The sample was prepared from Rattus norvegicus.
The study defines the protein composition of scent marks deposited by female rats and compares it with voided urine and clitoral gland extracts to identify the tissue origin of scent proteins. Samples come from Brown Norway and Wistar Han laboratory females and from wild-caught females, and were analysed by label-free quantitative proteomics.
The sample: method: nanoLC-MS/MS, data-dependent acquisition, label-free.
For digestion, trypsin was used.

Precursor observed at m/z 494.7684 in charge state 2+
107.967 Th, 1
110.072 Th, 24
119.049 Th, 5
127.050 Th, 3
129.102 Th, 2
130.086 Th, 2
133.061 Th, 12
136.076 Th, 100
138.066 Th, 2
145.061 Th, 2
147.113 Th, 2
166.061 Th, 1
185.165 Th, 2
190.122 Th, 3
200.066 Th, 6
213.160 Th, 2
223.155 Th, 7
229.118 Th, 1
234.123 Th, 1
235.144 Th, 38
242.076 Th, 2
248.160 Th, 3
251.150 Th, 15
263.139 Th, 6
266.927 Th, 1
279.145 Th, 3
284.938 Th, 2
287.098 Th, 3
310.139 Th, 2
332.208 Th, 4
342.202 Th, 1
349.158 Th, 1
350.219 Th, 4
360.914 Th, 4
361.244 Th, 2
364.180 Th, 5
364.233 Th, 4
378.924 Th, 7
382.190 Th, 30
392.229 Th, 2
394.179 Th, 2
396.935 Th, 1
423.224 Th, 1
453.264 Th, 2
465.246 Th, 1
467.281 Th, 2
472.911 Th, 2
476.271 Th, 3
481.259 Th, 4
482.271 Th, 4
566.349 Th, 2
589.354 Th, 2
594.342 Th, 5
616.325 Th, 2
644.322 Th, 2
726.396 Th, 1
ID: YVMIHLVN
Posterior probability: 0.45
Assignments: 133.061 [y1] | 482.271 [y4] | 726.396 [y6] | 263.139 [b2] | 394.179 [b3] | 644.322 [b5] | 465.246 [y4-17] | 235.144 [a2] | 616.325 [a5] | 185.165 [LV-28 internal] | 213.160 [LV internal] | 223.155 [IH-28 internal] | 251.150 [IH internal] | 350.219 [HLV internal] | 364.233 [IHL internal] | 382.190 [MIH internal] | 481.259 [VMIH internal] | 110.072 [immonium H] | 136.076 [immonium Y]